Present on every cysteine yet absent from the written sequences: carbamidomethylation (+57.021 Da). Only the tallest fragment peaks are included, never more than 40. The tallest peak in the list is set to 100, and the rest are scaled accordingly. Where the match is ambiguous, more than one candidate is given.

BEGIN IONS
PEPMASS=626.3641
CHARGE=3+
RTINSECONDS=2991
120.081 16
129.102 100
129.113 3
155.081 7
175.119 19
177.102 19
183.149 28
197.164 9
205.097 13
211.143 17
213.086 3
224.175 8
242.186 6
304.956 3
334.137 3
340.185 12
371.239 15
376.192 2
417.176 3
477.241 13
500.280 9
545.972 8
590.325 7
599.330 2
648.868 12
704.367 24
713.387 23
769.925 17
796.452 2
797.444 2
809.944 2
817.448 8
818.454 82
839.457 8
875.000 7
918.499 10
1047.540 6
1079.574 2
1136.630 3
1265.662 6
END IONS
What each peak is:
y1	175.119
y3	371.239
y4	500.280
y7	839.457
y10^2+	599.330
y11^2+	648.868
y12^2+	713.387
y13^2+	769.925
y14^2+	818.454
y14^3+	545.972
y15^2+	875.000
b2	242.186
y9-NH3	1079.574
y10-H2O^2+	590.325
y14-NH3^2+	809.944
b2-H2O	224.175
LP-CO internal	183.149
LP internal	211.143
PLE internal	340.185
immonium R	129.113
Interpretation: KLPLEVTTRPIEEPVR, probability 0.99
Molecular formula: C84H145N23O25 | Calculated monoisotopic mass: 1876.0782 Da | Precursor mass error: -4.1 ppm | Backbone bonds with an ion: 10 of 15 | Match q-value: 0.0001 | From protein: ATPase MORC2A (Morc2a, Q69ZX6) | Position in protein: 592-607 | Stretches of unproven order: T7-R9, P10-E12, P14-V15
Likely co-fragmented peptide: GFETINITSNR/2 at m/z 626.32, with b2 205.097, b3 334.137, y3 376.192, y4 477.241, y6 704.367, y7 817.448, y8 918.499, y9 1047.540

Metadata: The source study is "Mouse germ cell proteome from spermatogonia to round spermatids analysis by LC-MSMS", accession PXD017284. The sample comes from Mus musculus. Experimental condition: material: male germ cells; fraction: fraction 3. Proteins were cut into peptides with trypsin. Instrument used: Q Exactive HF. Fragmentation used: HCD.